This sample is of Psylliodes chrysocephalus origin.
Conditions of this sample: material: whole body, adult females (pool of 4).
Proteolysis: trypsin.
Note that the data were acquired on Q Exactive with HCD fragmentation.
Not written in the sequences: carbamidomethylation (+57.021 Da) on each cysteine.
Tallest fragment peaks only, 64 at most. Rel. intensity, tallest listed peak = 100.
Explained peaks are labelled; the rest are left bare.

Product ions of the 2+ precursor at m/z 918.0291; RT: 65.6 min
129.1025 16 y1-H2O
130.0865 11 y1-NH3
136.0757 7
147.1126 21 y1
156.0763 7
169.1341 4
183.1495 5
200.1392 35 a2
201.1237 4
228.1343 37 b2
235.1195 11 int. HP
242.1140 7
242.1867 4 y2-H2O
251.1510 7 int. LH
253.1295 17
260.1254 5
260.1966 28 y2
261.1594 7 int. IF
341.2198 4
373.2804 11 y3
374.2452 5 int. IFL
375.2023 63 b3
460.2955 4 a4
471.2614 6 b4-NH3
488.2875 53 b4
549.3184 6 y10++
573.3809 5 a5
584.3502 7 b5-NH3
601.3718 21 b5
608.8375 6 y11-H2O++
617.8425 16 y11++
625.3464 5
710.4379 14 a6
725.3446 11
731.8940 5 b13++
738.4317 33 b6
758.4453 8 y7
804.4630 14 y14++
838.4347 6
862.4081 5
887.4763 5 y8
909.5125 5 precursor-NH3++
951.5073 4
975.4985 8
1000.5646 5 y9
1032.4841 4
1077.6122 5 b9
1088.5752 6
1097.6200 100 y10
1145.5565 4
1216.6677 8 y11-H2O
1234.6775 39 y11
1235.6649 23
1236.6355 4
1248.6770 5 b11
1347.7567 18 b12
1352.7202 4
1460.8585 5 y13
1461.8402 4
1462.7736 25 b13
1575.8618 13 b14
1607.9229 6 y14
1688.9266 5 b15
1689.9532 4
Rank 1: NIFLLHPIEGNVDILK
Estimated confidence: 99%
Modifications: none; Formula: C86H139N21O23; Calculated monoisotopic mass: 1834.0353 Da; Precursor mass error: +4.6 ppm; Bond coverage: 13 of 15; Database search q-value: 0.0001; Source protein: Fatty acid synthase (PSYICH_LOCUS3221, A0A9P0G9W7); Location: 2067-2082; Measured neutral mass: 1834.044 Da; Stretches of unproven order: N1-I2, G10-N11